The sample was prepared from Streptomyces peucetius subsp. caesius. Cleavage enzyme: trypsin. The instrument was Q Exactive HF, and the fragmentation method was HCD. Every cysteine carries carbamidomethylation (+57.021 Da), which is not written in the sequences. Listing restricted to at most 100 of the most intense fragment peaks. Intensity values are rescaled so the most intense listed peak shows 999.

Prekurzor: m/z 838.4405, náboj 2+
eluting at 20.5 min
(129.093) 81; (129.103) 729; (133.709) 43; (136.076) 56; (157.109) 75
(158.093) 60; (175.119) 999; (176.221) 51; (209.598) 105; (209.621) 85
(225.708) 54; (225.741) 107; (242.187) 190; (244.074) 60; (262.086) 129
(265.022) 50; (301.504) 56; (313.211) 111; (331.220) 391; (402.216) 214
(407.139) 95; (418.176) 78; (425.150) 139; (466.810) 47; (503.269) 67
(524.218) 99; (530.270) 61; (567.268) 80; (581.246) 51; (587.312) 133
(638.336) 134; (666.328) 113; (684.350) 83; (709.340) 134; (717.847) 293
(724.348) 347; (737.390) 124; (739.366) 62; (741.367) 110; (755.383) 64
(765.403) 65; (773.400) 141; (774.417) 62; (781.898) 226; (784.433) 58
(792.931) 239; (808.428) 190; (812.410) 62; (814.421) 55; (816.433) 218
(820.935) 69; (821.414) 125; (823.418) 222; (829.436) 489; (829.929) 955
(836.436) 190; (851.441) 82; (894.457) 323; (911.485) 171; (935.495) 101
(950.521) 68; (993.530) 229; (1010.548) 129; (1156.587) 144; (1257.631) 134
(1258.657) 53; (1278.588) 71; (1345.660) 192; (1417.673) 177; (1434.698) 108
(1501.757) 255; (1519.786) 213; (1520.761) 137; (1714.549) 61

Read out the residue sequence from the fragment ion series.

The precursor ion (m/z 838.4405, charge 2+) has a neutral mass of 1674.866 Da.

The y series is read from the C-terminus and starts from water plus a proton (19.018):
y1 175.119: +156.101 = R
y2 331.220: +156.101 = R
y ion 684.350: +353.130 = an unresolved gap
y ion 741.367: +57.017 = G
y ion 911.485: +170.118 = a gap (could be A + V, or G + L/I, in either order)
y ion 1010.548: +99.063 = V
y ion 1434.698: +424.150 = an unresolved gap
Difference between MH+ and the last y ion: 241.18 = a gap (could be K + L/I, in either order)

b series, read from the N-terminus, beginning at a proton (1.007):
b2 242.187: +241.180 = a gap (could be K + L/I, in either order)
b3 402.216: +160.029 = C(+57.02)
b4 503.269: +101.053 = T
b5 666.328: +163.059 = Y
b6 765.403: +99.075 = V
b7 836.436: +71.033 = A
b8 935.495: +99.059 = V
b ion 1345.660: +410.165 = an unresolved gap
b ion 1501.757: +156.097 = R
Last b ion to MH+ minus water: 156.11 = R

Putting the steps together: <gap 241.180>CTYVAVG<gap 353.130>RR. This is not a full sequence.

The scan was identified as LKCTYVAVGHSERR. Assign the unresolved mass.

LK weighs 241.179, for the gap of 241.180.
HSE weighs 353.134, for the gap of 353.130.
Peptide mass: 1674.862 Da (calculated).

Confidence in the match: 99%
Explained peaks: 175.119: y1; 829.929: p-NH3^2; 829.436: p-H2O^2; 331.220: y2; 724.348: y6-NH3; 894.457: y8-NH3; 717.847: y12^2; 1501.757: b13; 993.530: y9-NH3; 781.898: y13^2; 823.418: y7-NH3; 402.216: b3; 1345.660: b12; 836.436: b7; 242.187: b2; 1417.673: y12-NH3; 911.485: y8; 1156.587: y10-NH3; 425.150: int CTY; 1257.631: y11-NH3; 709.340: y12-NH3^2; 638.336: a5; 587.312: y10^2; 1010.548: y9; 262.086: int CT; 666.328: b5; 313.211: y2-H2O; 741.367: y6; 1434.698: y12; 935.495: b8; 524.218: int CTYV; 407.139: int CTY-H2O; 684.350: y5; 157.109: y1-H2O; 503.269: b4; 765.403: b6; 530.270: y4-NH3; 158.093: y1-NH3; 244.074: int CT-H2O; 136.076: immonium Y